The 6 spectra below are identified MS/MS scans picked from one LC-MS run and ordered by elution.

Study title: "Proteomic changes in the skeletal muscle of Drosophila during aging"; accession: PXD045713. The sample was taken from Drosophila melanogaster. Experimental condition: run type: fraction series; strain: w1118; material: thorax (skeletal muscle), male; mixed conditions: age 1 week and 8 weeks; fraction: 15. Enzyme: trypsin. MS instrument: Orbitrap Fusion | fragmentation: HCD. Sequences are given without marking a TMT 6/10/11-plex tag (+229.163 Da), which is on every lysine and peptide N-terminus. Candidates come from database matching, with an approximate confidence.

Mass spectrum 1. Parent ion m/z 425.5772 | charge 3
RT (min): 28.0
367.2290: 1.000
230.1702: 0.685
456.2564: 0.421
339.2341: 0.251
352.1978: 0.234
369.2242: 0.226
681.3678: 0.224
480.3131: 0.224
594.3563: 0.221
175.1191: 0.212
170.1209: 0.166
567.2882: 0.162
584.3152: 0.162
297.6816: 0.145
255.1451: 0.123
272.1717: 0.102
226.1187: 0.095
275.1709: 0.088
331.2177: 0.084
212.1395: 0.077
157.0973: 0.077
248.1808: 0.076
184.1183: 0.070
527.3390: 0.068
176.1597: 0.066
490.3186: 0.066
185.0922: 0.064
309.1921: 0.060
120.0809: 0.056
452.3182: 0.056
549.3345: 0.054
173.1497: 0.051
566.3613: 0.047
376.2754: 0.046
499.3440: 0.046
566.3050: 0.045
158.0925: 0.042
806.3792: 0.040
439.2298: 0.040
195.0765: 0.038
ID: HINPQSPPR (99%)
Explained peaks:
367.2290: 1.000 [b(1)]
230.1702: 0.685 [tag ion]
456.2564: 0.421 [y(4)]
339.2341: 0.251 [a(1)]
352.1978: 0.234 [y(3)-NH3]
369.2242: 0.226 [y(3)]
681.3678: 0.224 [y(6)]
480.3131: 0.224 [b(2)]
594.3563: 0.221 [b(3)]
175.1191: 0.212 [y(1)]
170.1209: 0.166 [n/a]
567.2882: 0.162 [y(5)-NH3]
584.3152: 0.162 [y(5)]
297.6816: 0.145 [b(3)(2+)]
255.1451: 0.123 [y(2)-NH3]
272.1717: 0.102 [y(2)]
226.1187: 0.095 [int PQ]
275.1709: 0.088 [n/a]
331.2177: 0.084 [n/a]
212.1395: 0.077 [n/a]
157.0973: 0.077 [int SP-CO]
248.1808: 0.076 [n/a]
184.1183: 0.070 [b(1)(2+)]
527.3390: 0.068 [n/a]
176.1597: 0.066 [n/a]
490.3186: 0.066 [n/a]
185.0922: 0.064 [int SP]
309.1921: 0.060 [n/a]
120.0809: 0.056 [n/a]
452.3182: 0.056 [a(2)]
549.3345: 0.054 [n/a]
173.1497: 0.051 [n/a]
566.3613: 0.047 [a(3)]
376.2754: 0.046 [n/a]
499.3440: 0.046 [n/a]
566.3050: 0.045 [y(5)-H2O]
158.0925: 0.042 [y(1)-NH3]
806.3792: 0.040 [n/a]
439.2298: 0.040 [y(4)-NH3]
195.0765: 0.038 [n/a]

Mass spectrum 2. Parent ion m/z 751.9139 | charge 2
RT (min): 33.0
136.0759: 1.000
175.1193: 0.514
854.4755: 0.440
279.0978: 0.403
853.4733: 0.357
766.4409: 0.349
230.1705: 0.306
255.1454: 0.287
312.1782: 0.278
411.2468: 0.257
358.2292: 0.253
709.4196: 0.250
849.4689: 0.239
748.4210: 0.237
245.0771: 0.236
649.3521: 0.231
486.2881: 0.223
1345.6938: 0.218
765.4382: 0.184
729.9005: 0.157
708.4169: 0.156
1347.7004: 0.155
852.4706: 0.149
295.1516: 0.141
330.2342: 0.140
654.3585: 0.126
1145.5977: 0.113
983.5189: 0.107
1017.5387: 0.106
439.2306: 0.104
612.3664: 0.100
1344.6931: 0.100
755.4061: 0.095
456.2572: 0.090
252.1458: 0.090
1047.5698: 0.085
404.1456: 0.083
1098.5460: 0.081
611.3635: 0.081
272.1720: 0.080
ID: QQYVTPTPSPR (99%)
Explained peaks:
136.0759: 1.000 [immonium Y]
175.1193: 0.514 [y(1)]
854.4755: 0.440 [y(8)]
279.0978: 0.403 [n/a]
853.4733: 0.357 [n/a]
766.4409: 0.349 [n/a]
230.1705: 0.306 [tag ion]
255.1454: 0.287 [y(2)-NH3]
312.1782: 0.278 [n/a]
411.2468: 0.257 [n/a]
358.2292: 0.253 [b(1)]
709.4196: 0.250 [n/a]
849.4689: 0.239 [b(5)]
748.4210: 0.237 [b(4)]
245.0771: 0.236 [n/a]
649.3521: 0.231 [b(3)]
486.2881: 0.223 [b(2)]
1345.6938: 0.218 [n/a]
765.4382: 0.184 [n/a]
729.9005: 0.157 [n/a]
708.4169: 0.156 [n/a]
1347.7004: 0.155 [n/a]
852.4706: 0.149 [n/a]
295.1516: 0.141 [n/a]
330.2342: 0.140 [a(1)]
654.3585: 0.126 [y(6)]
1145.5977: 0.113 [y(10)]
983.5189: 0.107 [n/a]
1017.5387: 0.106 [y(9)]
439.2306: 0.104 [y(4)-NH3]
612.3664: 0.100 [n/a]
1344.6931: 0.100 [n/a]
755.4061: 0.095 [y(7)]
456.2572: 0.090 [y(4)]
252.1458: 0.090 [n/a]
1047.5698: 0.085 [b(7)]
404.1456: 0.083 [n/a]
1098.5460: 0.081 [n/a]
611.3635: 0.081 [n/a]
272.1720: 0.080 [y(2)]

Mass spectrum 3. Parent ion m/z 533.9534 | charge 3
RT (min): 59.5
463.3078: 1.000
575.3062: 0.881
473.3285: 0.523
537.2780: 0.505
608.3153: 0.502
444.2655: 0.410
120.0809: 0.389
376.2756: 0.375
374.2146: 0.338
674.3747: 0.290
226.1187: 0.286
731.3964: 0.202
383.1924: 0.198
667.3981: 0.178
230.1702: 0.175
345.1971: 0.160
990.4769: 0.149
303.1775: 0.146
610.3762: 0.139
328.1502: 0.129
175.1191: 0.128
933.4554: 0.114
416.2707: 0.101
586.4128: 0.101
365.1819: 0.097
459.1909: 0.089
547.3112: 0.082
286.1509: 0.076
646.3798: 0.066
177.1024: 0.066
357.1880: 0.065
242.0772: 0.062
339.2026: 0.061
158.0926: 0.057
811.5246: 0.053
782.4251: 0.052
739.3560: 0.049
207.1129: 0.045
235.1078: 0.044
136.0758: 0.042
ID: DVMVGSDGFSK (99%)
Explained peaks:
463.3078: 1.000 [y(2)]
575.3062: 0.881 [b(3)]
473.3285: 0.523 [n/a]
537.2780: 0.505 [n/a]
608.3153: 0.502 [n/a]
444.2655: 0.410 [b(2)]
120.0809: 0.389 [immonium F]
376.2756: 0.375 [y(1)]
374.2146: 0.338 [n/a]
674.3747: 0.290 [b(4)]
226.1187: 0.286 [n/a]
731.3964: 0.202 [b(5)]
383.1924: 0.198 [n/a]
667.3981: 0.178 [y(4)]
230.1702: 0.175 [tag ion]
345.1971: 0.160 [b(1)]
990.4769: 0.149 [b(8)]
303.1775: 0.146 [n/a]
610.3762: 0.139 [y(3)]
328.1502: 0.129 [n/a]
175.1191: 0.128 [n/a]
933.4554: 0.114 [b(7)]
416.2707: 0.101 [a(2)]
586.4128: 0.101 [n/a]
365.1819: 0.097 [n/a]
459.1909: 0.089 [n/a]
547.3112: 0.082 [a(3)]
286.1509: 0.076 [n/a]
646.3798: 0.066 [a(4)]
177.1024: 0.066 [n/a]
357.1880: 0.065 [n/a]
242.0772: 0.062 [n/a]
339.2026: 0.061 [n/a]
158.0926: 0.057 [n/a]
811.5246: 0.053 [n/a]
782.4251: 0.052 [y(5)]
739.3560: 0.049 [n/a]
207.1129: 0.045 [int FS-CO]
235.1078: 0.044 [int FS]
136.0758: 0.042 [n/a]

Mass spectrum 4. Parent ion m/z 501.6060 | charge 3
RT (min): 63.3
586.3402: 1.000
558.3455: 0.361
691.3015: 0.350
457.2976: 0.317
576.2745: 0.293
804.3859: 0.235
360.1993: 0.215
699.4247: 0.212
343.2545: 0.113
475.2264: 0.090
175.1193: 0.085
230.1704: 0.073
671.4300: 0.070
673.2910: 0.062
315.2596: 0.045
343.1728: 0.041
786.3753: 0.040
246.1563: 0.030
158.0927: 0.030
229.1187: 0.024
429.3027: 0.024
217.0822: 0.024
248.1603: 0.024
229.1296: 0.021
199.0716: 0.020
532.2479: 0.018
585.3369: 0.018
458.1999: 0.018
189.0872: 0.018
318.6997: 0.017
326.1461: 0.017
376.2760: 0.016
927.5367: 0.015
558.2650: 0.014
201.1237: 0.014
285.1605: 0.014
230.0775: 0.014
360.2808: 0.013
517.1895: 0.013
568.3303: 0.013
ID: INEILDTDNAR (99%)
Explained peaks:
586.3402: 1.000 [b(3)]
558.3455: 0.361 [a(3)]
691.3015: 0.350 [y(6)]
457.2976: 0.317 [b(2)]
576.2745: 0.293 [y(5)]
804.3859: 0.235 [y(7)]
360.1993: 0.215 [y(3)]
699.4247: 0.212 [b(4)]
343.2545: 0.113 [b(1)]
475.2264: 0.090 [y(4)]
175.1193: 0.085 [y(1)]
230.1704: 0.073 [tag ion]
671.4300: 0.070 [a(4)]
673.2910: 0.062 [y(6)-H2O]
315.2596: 0.045 [a(1)]
343.1728: 0.041 [y(3)-NH3]
786.3753: 0.040 [y(7)-H2O]
246.1563: 0.030 [y(2)]
158.0927: 0.030 [y(1)-NH3]
229.1187: 0.024 [int LD]
429.3027: 0.024 [a(2)]
217.0822: 0.024 [int DT]
248.1603: 0.024 [n/a]
229.1296: 0.021 [y(2)-NH3]
199.0716: 0.020 [int DT-H2O]
532.2479: 0.018 [n/a]
585.3369: 0.018 [n/a]
458.1999: 0.018 [y(4)-NH3]
189.0872: 0.018 [int DT-CO]
318.6997: 0.017 [n/a]
326.1461: 0.017 [n/a]
376.2760: 0.016 [n/a]
927.5367: 0.015 [b(6)]
558.2650: 0.014 [y(5)-H2O]
201.1237: 0.014 [int LD-CO]
285.1605: 0.014 [n/a]
230.0775: 0.014 [int DN]
360.2808: 0.013 [n/a]
517.1895: 0.013 [n/a]
568.3303: 0.013 [b(3)-H2O]

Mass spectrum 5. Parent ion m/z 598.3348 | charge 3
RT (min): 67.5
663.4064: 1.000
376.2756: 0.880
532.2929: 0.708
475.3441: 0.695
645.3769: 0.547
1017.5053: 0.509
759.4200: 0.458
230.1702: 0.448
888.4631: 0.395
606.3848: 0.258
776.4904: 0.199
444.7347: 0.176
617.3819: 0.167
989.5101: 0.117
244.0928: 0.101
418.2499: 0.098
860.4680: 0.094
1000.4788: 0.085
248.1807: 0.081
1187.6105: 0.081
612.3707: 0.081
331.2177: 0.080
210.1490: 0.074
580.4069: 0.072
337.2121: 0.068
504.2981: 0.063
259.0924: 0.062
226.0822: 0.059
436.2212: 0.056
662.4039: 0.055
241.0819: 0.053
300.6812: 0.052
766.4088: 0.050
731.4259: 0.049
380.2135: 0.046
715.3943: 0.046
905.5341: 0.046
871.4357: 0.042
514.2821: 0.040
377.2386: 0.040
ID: TSNLNEELGMVK (99%)
Explained peaks:
663.4064: 1.000 [y(4)]
376.2756: 0.880 [y(1)]
532.2929: 0.708 [b(3)]
475.3441: 0.695 [y(2)]
645.3769: 0.547 [b(4)]
1017.5053: 0.509 [b(7)]
759.4200: 0.458 [b(5)]
230.1702: 0.448 [tag ion]
888.4631: 0.395 [b(6)]
606.3848: 0.258 [y(3)]
776.4904: 0.199 [y(5)]
444.7347: 0.176 [n/a]
617.3819: 0.167 [a(4)]
989.5101: 0.117 [a(7)]
244.0928: 0.101 [int NE]
418.2499: 0.098 [b(2)]
860.4680: 0.094 [a(6)]
1000.4788: 0.085 [b(7)-NH3]
248.1807: 0.081 [n/a]
1187.6105: 0.081 [b(9)]
612.3707: 0.081 [n/a]
331.2177: 0.080 [b(1)]
210.1490: 0.074 [n/a]
580.4069: 0.072 [n/a]
337.2121: 0.068 [n/a]
504.2981: 0.063 [a(3)]
259.0924: 0.062 [int EE]
226.0822: 0.059 [int NE-H2O]
436.2212: 0.056 [n/a]
662.4039: 0.055 [n/a]
241.0819: 0.053 [int EE-H2O]
300.6812: 0.052 [n/a]
766.4088: 0.050 [n/a]
731.4259: 0.049 [a(5)]
380.2135: 0.046 [n/a]
715.3943: 0.046 [n/a]
905.5341: 0.046 [y(6)]
871.4357: 0.042 [b(6)-NH3]
514.2821: 0.040 [b(3)-H2O]
377.2386: 0.040 [n/a]

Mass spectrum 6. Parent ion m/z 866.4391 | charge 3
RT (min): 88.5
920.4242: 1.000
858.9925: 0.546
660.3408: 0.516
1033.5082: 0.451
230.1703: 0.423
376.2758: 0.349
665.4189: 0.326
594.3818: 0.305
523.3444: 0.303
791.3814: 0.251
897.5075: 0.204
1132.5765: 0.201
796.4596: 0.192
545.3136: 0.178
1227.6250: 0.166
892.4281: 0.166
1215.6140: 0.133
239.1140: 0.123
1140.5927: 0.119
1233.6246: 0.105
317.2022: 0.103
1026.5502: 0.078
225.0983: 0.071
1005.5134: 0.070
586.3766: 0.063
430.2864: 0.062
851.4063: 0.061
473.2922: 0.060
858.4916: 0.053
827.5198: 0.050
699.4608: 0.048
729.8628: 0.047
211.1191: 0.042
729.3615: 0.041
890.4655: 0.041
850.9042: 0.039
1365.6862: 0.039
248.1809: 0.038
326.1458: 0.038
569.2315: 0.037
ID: SIDDMEIVTHSNETMAAFK (99%)
Explained peaks:
920.4242: 1.000 [b(6)]
858.9925: 0.546 [n/a]
660.3408: 0.516 [b(4)]
1033.5082: 0.451 [b(7)]
230.1703: 0.423 [tag ion]
376.2758: 0.349 [y(1)]
665.4189: 0.326 [y(4)]
594.3818: 0.305 [y(3)]
523.3444: 0.303 [y(2)]
791.3814: 0.251 [b(5)]
897.5075: 0.204 [y(6)]
1132.5765: 0.201 [b(8)]
796.4596: 0.192 [y(5)]
545.3136: 0.178 [b(3)]
1227.6250: 0.166 [y(9)]
892.4281: 0.166 [b(14)-H2O(2+)]
1215.6140: 0.133 [b(9)-H2O]
239.1140: 0.123 [int TH]
1140.5927: 0.119 [y(8)]
1233.6246: 0.105 [b(9)]
317.2022: 0.103 [b(1)]
1026.5502: 0.078 [y(7)]
225.0983: 0.071 [int HS]
1005.5134: 0.070 [a(7)]
586.3766: 0.063 [n/a]
430.2864: 0.062 [b(2)]
851.4063: 0.061 [b(13)(2+) isotope]
473.2922: 0.060 [n/a]
858.4916: 0.053 [n/a]
827.5198: 0.050 [n/a]
699.4608: 0.048 [n/a]
729.8628: 0.047 [b(11)(2+) isotope]
211.1191: 0.042 [int TH-CO]
729.3615: 0.041 [b(11)(2+)]
890.4655: 0.041 [n/a]
850.9042: 0.039 [b(13)(2+)]
1365.6862: 0.039 [n/a]
248.1809: 0.038 [n/a]
326.1458: 0.038 [int THS]
569.2315: 0.037 [n/a]